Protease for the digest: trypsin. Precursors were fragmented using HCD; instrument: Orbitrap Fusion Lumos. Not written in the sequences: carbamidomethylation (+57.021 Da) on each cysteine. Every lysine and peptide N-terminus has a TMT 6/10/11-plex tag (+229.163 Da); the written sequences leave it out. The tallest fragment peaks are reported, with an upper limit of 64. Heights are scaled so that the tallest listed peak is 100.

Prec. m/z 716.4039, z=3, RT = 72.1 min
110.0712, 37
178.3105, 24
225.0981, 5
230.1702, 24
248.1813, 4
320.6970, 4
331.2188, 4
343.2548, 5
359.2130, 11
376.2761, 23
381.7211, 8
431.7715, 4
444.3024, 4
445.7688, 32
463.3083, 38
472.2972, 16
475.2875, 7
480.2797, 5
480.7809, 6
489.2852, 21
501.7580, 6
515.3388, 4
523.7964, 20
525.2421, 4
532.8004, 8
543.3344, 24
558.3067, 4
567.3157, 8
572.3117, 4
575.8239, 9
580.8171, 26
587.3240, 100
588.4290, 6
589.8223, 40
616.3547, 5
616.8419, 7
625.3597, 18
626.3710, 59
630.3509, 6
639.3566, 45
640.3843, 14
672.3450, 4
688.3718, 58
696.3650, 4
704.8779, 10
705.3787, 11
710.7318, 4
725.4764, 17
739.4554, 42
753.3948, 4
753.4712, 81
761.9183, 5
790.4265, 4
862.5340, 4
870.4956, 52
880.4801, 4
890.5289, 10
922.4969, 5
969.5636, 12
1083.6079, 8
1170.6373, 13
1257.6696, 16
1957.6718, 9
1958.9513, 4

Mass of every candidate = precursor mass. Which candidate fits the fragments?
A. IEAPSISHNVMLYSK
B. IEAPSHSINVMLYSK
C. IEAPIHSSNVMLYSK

Candidate C: IEAPIHSSNVMLYSK.

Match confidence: 0.99
Labelled peaks: {"H immonium": 110.0712, "internal HS": 225.0981, "intact tag": 230.1702, "b1": 343.2548, "y1": 376.2761, "a2": 444.3024, "b6++": 445.7688, "y2": 463.3083, "b2": 472.2972, "b7-H2O++": 480.2797, "b7-H2O++ 13C": 480.7809, "b7++": 489.2852, "a3": 515.3388, "b8-H2O++": 523.7964, "b8++": 532.8004, "b3": 543.3344, "b9-H2O++": 580.8171, "b9++": 589.8223, "y3": 626.3710, "b10-H2O++": 630.3509, "b10++": 639.3566, "b4": 640.3843, "b11-NH3++": 696.3650, "b11++": 704.8779, "b11++ 13C": 705.3787, "prec-NH3+++": 710.7318, "a5": 725.4764, "y4": 739.4554, "b5": 753.4712, "a6": 862.5340, "y5": 870.4956, "b6": 890.5289, "y6": 969.5636, "y7": 1083.6079, "y8": 1170.6373, "y9": 1257.6696}